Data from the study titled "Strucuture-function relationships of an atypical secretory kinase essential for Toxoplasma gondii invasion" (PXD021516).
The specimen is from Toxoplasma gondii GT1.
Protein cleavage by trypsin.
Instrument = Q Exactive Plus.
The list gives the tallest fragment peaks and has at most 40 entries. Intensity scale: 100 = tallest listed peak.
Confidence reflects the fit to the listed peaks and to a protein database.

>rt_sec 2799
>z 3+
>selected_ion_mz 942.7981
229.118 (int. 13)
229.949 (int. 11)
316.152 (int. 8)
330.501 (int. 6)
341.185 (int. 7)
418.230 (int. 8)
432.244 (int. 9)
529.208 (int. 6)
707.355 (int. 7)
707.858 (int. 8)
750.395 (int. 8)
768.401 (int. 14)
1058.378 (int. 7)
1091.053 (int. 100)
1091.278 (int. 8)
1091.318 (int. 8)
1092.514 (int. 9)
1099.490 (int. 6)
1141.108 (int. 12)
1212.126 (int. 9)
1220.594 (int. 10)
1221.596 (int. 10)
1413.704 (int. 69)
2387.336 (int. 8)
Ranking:
1) LDSAC(cam)VPTVVFSHPPAAC(cam)VGLTEAEAK: 60%
Assignments: y4 at 418.230; y21^2+ at 1091.053; y23^2+ at 1220.594; b2 at 229.118; b3 at 316.152; b13 at 1413.704; b13^2+ at 707.355; b5-H2O at 529.208; b13^2+ isotope at 707.858